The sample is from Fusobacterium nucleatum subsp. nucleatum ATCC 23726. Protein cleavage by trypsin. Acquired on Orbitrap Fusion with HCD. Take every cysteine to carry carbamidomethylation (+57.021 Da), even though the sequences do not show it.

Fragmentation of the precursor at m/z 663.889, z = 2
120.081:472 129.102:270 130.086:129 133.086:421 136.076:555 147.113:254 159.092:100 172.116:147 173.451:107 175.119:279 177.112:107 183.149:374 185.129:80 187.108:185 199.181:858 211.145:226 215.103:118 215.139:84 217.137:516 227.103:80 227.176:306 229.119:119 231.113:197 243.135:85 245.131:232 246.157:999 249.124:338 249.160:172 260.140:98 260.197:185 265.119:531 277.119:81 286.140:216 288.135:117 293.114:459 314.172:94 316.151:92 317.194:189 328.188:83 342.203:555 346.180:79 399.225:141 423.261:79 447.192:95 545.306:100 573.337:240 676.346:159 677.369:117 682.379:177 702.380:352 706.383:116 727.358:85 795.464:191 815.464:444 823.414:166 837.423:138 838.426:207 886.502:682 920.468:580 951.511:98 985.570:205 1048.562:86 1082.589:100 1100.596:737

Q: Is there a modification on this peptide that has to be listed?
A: No, nothing to report.

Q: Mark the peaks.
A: 175.119: y1 +R; 246.157: y2 +A; 573.337: y5 +IVD; 702.380: y6 +E; 815.464: y7 +L; 886.502: y8 +A; 985.570: y9 +V; 1100.596: y10 +D; 227.176: b2 +LI; 342.203: b3 +D; 1082.589: y10-H2O; 423.261: b4-H2O; 199.181: a2; 286.140: int. DVA; 314.172: int. ALE; 328.188: int. IDV; 399.225: int. IDVA

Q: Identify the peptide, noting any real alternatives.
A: LIDVALEIVDAR
P(correct): 0.99

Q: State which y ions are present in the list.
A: y1, y2, y5, y6, y7, y8, y9 and y10.

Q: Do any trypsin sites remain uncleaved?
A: No missed sites.